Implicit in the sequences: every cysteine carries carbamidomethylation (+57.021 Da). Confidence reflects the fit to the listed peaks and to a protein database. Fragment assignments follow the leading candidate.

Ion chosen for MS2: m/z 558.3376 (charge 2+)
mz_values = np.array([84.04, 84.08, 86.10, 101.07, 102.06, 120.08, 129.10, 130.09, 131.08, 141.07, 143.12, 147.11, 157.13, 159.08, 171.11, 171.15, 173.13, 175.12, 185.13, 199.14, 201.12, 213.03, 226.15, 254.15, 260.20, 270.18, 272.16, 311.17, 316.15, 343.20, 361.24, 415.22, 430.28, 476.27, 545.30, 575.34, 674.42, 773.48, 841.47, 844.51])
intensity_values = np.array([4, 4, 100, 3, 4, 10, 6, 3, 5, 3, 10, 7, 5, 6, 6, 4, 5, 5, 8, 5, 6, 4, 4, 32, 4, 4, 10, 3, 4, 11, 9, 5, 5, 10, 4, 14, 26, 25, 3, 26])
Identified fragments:
- y1 +K, 147.11
- y2 +L, 260.20
- y3 +T, 361.24
- y4 +D, 476.27
- y5 +V, 575.34
- y7 +VV, 773.48
- y8 +A, 844.51
- b2 +GT, 159.08
- b3 +I, 272.16
- b4 +A, 343.20
- y1-18, 129.10
- y1-17, 130.09
- b2-18, 141.07
- b3-18, 254.15
- a2, 131.08
- internal-AV-28, 143.12
- internal-IA-28, 157.13
- internal-AV, 171.11
- internal-VV-28, 171.15
- internal-IA, 185.13
- internal-VV, 199.14
- internal-AVV, 270.18
- internal-VDT, 316.15
- internal-VVDT, 415.22
- immonium K-17, 84.08
- immonium L/I, 86.10
Possible sequences:
1. GTIAVVVDTLK, confident, 99%
Modified residues: none; Chemical formula: C50H90N12O16; Explained intensity: 80%; Backbone bonds with an ion: 8 of 10; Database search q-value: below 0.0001; Protein match: Apolipoprotein C-II (apoc2, E9QEQ1); Position in protein: 32-42; Species: Danio rerio; Neutral mass: 1114.661 Da; Order taken from the database: G1-T2

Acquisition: Sample: Danio rerio. Proteolytic enzyme: trypsin. Mass spectrometer used: Q Exactive.